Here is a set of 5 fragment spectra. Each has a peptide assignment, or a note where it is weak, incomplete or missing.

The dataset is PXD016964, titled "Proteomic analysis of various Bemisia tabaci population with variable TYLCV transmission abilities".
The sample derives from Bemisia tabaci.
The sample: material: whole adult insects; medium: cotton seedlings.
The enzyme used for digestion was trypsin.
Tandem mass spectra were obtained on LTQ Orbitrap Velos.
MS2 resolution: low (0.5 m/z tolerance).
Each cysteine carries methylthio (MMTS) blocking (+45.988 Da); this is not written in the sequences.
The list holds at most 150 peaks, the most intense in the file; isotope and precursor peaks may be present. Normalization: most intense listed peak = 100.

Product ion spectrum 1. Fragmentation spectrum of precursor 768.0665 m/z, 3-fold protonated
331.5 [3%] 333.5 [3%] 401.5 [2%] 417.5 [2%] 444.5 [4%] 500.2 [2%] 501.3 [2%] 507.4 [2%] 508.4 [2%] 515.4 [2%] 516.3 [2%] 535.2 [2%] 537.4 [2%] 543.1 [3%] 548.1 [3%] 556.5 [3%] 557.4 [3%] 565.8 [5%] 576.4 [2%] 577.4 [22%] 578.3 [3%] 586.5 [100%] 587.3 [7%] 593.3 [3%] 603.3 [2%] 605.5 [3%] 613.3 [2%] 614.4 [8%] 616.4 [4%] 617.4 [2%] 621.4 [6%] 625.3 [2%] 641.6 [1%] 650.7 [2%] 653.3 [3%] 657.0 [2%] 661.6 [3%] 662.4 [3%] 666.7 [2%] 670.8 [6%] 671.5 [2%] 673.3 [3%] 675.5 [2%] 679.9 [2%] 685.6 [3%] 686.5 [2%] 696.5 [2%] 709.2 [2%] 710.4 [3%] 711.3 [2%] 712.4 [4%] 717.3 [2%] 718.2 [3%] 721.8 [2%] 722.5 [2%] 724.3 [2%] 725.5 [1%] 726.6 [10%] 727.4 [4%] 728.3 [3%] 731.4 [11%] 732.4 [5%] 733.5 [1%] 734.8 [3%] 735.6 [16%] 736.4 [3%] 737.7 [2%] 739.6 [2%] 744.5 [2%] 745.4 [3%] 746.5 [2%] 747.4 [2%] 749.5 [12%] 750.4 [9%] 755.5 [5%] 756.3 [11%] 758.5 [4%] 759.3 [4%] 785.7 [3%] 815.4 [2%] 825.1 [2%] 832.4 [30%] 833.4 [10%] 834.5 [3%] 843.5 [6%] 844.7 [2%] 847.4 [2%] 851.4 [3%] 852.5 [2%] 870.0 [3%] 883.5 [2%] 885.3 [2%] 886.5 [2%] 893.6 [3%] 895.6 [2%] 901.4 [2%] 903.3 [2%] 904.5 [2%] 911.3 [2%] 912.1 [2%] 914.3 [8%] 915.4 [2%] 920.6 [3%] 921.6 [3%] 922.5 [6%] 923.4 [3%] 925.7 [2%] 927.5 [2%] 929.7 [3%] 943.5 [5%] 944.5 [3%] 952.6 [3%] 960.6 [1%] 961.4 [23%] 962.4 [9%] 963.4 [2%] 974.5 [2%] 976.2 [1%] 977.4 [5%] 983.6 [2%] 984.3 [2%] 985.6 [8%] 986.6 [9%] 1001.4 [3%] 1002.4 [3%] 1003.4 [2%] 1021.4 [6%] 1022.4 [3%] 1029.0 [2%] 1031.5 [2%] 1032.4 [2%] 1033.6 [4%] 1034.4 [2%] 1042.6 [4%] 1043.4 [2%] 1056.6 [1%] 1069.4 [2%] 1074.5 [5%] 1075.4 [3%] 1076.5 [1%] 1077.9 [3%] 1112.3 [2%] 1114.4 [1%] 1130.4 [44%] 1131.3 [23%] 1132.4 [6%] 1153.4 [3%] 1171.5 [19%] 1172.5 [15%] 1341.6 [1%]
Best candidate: VKAVNSEGESEPLETDTAIIAK at M+1
Assignment confidence: 0.99
Alternatives: nothing close
What each peak is:
- y11-H2O(2+), 577.4
- y11(2+), 586.5
- b14-H2O(2+) or b14-NH3(2+), 726.6
- y7, 731.4
- y7 isotope, 732.4
- b14(2+), 735.6
- y8, 832.4
- y8 isotope, 833.4
- b9, 914.3
- b9 isotope, 915.4
- y9, 961.4
- y9 isotope, 962.4
- b10, 1001.4
- b10 isotope, 1002.4
- y10, 1074.5
- y10 isotope, 1075.4
- b21(2+), 1077.9
- b11, 1130.4
- b11 isotope, 1131.3
- y11, 1171.5
- y11 isotope, 1172.5

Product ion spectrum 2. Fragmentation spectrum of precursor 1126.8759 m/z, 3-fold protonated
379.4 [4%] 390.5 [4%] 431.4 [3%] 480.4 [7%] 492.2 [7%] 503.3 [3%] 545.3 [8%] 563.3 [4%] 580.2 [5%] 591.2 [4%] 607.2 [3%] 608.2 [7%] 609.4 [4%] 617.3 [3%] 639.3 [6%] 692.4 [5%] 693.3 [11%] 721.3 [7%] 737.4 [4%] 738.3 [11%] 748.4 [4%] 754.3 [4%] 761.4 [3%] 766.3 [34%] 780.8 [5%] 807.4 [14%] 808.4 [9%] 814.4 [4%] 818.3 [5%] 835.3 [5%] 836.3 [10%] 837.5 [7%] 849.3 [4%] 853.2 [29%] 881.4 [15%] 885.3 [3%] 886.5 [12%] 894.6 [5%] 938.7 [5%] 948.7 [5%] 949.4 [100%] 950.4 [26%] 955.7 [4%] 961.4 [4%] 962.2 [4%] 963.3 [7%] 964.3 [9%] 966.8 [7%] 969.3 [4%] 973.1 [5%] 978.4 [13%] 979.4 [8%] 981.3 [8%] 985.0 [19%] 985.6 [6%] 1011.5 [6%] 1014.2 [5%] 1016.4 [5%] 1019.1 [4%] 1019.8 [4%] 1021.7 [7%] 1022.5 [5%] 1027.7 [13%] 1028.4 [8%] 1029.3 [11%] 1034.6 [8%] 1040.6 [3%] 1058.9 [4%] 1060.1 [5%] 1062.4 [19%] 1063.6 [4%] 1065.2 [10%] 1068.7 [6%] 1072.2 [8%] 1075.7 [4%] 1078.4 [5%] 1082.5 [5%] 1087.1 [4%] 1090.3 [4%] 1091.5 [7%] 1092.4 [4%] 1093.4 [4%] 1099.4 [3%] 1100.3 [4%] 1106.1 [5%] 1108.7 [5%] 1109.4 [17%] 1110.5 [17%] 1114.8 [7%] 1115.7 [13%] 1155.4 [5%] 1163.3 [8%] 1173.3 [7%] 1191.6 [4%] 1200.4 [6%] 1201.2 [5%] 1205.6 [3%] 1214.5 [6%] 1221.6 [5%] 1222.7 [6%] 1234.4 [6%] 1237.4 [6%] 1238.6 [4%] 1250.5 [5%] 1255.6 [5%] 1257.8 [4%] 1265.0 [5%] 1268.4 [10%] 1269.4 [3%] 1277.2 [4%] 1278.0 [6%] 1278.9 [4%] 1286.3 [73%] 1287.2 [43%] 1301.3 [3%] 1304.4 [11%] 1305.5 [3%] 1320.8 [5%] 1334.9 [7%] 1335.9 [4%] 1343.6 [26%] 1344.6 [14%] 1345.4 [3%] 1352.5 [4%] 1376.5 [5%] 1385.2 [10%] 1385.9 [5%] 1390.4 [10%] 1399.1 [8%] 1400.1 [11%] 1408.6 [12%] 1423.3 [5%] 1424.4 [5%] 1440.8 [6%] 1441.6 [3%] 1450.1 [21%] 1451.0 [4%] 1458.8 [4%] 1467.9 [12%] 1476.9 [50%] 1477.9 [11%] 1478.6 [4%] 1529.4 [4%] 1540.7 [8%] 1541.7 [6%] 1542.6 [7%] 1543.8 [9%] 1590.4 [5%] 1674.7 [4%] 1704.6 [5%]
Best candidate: AIIKHEN(deam)GSTEEIHLNHTMNEQQIEWFK at M+1
Assignment confidence: 0.70
Alternatives: nothing close
What each peak is:
- y3, 480.4
- b6, 692.4
- b7, 807.4
- b7 isotope, 808.4
- y13(2+), 853.2
- y7 or y15(2+), 978.4
- y24(3+), 985.0
- y25(3+), 1027.7
- y16(2+), 1034.6
- y26(3+), 1065.2
- y9, 1221.6
- y21(2+), 1286.3
- y22(2+), 1343.6
- b24(2+), 1385.2
- y23(2+), 1408.6
- b25(2+), 1450.1
- y24(2+), 1476.9
- y25(2+), 1540.7

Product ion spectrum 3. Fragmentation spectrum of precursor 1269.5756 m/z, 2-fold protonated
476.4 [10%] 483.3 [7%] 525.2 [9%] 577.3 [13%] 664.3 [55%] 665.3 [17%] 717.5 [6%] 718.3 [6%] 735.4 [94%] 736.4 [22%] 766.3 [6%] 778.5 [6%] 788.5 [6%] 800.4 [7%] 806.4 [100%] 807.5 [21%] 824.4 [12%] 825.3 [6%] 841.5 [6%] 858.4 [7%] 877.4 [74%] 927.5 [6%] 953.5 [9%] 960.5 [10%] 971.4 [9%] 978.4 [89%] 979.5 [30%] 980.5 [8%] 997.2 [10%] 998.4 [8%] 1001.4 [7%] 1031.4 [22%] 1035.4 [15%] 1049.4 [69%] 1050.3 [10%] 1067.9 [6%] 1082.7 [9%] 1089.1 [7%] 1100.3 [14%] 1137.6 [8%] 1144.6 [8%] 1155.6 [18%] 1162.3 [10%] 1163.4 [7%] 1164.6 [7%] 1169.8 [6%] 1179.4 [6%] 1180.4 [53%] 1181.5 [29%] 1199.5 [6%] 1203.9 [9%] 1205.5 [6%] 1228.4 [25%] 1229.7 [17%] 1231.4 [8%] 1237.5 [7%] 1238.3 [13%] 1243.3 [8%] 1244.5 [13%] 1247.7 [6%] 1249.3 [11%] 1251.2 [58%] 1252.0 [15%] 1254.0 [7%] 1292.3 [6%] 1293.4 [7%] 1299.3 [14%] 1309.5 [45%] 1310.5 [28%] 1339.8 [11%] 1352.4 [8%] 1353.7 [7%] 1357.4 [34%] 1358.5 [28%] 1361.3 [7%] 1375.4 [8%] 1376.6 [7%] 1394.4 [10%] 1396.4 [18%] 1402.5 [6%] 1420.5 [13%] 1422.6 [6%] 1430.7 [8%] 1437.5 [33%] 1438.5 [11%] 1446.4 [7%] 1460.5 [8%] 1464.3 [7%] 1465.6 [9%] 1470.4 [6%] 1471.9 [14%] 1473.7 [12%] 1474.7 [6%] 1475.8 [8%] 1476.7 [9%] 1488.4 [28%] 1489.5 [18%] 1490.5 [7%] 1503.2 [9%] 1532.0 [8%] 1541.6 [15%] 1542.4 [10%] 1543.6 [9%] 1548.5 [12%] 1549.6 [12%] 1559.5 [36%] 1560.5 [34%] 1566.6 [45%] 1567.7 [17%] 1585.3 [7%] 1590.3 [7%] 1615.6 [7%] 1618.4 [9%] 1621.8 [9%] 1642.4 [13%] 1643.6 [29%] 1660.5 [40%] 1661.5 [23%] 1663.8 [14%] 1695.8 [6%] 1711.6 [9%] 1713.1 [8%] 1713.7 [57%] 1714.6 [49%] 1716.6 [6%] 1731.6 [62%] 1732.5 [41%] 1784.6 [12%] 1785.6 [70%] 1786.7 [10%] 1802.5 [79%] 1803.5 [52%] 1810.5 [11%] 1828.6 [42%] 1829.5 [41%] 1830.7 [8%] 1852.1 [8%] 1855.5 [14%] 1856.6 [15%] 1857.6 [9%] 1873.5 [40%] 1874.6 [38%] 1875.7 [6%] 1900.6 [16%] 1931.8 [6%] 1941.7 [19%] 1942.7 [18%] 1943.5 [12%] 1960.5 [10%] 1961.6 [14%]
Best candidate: LCYVALDFEQEMATAAASTSLEK at M+1
Assignment confidence: 0.80
Alternatives: LCYVALDFEQ(deam)EMATAAASTSLEK (0.10)
The extra dalton could be deamidation or an isotope peak.
What each peak is (best match):
- y4, 476.4
- b4 or y11(2+), 525.2
- y5, 577.3
- y6, 664.3
- y6 isotope, 665.3
- y7-NH3, 718.3
- y7, 735.4
- y7 isotope, 736.4
- y8, 806.4
- y8 isotope, 807.5
- b7, 824.4
- b7 isotope, 825.3
- y9, 877.4
- b8-H2O, 953.5
- b8, 971.4
- y10, 978.4
- y10 isotope, 979.5
- y11-H2O, 1031.4
- y11, 1049.4
- y11 isotope, 1050.3
- b9, 1100.3
- y12, 1180.4
- y12 isotope, 1181.5
- b10, 1228.4
- y13, 1309.5
- y13 isotope, 1310.5
- b11, 1357.4
- b11 isotope, 1358.5
- y14, 1437.5
- y14 isotope, 1438.5
- b12-H2O, 1470.4
- b12, 1488.4
- b12 isotope, 1489.5
- b13-H2O, 1541.6
- b13, 1559.5
- b13 isotope, 1560.5
- y15, 1566.6
- y15 isotope, 1567.7
- b14-H2O, 1642.4
- b14-NH3, 1643.6
- b14, 1660.5
- b14 isotope, 1661.5
- y16-H2O, 1695.8
- y16, 1713.7
- y16 isotope, 1714.6
- b15, 1731.6
- b15 isotope, 1732.5
- b16-H2O, 1784.6
- b16, 1802.5
- b16 isotope, 1803.5
- y17, 1828.6
- y17 isotope, 1829.5
- b17, 1873.5
- b17 isotope, 1874.6
- y18, 1941.7

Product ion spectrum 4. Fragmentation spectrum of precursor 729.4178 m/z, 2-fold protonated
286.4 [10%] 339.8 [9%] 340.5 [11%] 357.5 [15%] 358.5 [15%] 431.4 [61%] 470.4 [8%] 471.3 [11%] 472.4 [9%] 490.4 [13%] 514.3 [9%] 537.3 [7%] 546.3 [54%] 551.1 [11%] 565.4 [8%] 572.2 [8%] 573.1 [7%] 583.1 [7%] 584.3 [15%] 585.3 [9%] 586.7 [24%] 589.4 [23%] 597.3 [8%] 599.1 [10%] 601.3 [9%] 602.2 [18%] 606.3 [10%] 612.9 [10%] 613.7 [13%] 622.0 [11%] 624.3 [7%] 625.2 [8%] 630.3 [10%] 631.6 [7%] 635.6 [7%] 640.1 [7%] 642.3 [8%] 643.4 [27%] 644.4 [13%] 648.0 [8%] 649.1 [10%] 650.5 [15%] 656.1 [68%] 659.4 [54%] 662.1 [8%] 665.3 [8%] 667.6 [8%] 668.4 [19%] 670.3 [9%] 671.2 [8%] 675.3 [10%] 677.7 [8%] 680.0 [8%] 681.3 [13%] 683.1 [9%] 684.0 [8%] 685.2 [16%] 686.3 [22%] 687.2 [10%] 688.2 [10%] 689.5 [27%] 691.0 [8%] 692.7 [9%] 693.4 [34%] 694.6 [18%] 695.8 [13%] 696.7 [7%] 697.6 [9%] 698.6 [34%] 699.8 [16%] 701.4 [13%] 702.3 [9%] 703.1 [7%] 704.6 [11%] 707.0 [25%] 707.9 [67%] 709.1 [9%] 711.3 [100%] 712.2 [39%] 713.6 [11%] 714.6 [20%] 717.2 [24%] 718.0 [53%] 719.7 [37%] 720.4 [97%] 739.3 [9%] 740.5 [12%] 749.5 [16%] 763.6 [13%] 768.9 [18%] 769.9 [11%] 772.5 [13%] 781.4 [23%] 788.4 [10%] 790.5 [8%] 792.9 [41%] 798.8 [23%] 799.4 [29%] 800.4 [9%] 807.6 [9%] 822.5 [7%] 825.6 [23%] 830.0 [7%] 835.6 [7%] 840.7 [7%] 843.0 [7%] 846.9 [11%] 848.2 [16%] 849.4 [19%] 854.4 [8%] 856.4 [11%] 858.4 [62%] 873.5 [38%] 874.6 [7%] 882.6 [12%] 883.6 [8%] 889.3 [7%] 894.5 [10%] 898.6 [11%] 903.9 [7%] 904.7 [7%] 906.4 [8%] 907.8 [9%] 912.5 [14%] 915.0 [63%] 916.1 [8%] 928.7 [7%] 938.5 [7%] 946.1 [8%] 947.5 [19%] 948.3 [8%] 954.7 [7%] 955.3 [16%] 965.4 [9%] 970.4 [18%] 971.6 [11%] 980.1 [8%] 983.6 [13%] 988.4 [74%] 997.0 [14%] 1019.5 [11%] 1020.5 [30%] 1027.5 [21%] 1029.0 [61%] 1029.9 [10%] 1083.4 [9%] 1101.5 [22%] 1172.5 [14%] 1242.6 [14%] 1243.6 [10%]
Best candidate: TALAIDTIIN(deam)QKR
Assignment confidence: 0.95
Alternatives: nothing close
What each peak is:
- y3, 431.4
- b5, 470.4
- y4, 546.3
- y5, 659.4
- b7, 686.3
- b7 isotope, 687.2
- parent-H2O(2+), 720.4
- y6, 772.5
- b8-H2O, 781.4
- b8, 799.4
- b8 isotope, 800.4
- y7, 873.5
- y7 isotope, 874.6
- b9-H2O, 894.5
- b9, 912.5
- y8, 988.4
- b10, 1027.5
- y9, 1101.5

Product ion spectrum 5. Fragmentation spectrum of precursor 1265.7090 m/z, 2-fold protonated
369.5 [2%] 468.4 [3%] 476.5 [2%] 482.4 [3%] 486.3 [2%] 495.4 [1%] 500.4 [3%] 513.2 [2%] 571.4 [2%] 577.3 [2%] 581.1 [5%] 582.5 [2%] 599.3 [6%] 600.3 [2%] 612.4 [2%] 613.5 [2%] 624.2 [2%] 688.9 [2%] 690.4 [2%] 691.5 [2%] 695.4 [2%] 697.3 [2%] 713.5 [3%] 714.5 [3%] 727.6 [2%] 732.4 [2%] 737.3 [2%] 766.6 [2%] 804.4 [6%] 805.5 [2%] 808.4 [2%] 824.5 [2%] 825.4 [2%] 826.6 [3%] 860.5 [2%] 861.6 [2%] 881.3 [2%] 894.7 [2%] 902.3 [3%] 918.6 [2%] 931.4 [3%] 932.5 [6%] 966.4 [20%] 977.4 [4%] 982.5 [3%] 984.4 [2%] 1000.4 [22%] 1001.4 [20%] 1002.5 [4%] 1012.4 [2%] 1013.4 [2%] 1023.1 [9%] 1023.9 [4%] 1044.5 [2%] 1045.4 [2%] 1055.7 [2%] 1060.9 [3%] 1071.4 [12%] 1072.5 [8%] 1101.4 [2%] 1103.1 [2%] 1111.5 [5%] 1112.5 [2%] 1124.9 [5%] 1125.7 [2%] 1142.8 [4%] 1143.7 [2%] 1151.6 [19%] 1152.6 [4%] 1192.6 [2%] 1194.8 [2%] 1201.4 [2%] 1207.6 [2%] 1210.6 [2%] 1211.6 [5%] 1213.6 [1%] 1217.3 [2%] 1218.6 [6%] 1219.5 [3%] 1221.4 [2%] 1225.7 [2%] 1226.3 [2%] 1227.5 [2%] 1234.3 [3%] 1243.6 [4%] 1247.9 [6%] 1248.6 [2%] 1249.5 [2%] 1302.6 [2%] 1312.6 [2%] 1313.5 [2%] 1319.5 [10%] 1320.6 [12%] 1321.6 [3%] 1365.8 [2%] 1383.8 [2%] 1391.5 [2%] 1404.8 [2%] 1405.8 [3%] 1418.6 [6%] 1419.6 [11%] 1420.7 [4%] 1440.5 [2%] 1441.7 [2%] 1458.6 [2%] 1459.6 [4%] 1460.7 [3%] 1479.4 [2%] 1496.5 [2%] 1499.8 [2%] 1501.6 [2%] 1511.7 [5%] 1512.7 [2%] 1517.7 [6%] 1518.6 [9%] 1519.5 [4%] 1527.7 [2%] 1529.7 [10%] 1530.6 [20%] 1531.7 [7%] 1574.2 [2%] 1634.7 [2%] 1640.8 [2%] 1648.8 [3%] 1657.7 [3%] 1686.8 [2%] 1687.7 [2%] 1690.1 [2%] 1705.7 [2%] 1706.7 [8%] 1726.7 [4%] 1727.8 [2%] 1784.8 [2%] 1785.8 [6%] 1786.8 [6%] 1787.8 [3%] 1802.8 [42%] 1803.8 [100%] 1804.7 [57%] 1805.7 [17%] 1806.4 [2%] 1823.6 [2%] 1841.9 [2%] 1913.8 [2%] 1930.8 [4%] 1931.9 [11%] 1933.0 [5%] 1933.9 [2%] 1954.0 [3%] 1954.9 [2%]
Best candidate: VETGVIKPGMVVTFAPVN(deam)LTTEVK
Assignment confidence: 0.65
Alternatives: VETGVIKPGMVVTFAPVNLTTEVK at M+1 (0.25)
The extra dalton could be deamidation or an isotope peak.
What each peak is (best match):
- b5, 486.3
- b6-H2O, 581.1
- b6, 599.3
- b6 isotope, 600.3
- b8, 824.5
- y18(2+), 966.4
- b10, 1012.4
- y19(2+), 1023.1
- b11, 1111.5
- b11 isotope, 1112.5
- y22(2+), 1151.6
- y12, 1320.6
- y12 isotope, 1321.6
- y13, 1419.6
- y13 isotope, 1420.7
- b14-NH3, 1441.7
- b15-H2O, 1511.7
- y14, 1518.6
- y14 isotope, 1519.5
- b15, 1529.7
- y16, 1706.7
- y17-H2O, 1785.8
- y17, 1803.8
- y17 isotope, 1804.7
- y18-H2O, 1913.8
- y18, 1931.9
- y18 isotope, 1933.0
- b19, 1954.0
- b19 isotope, 1954.9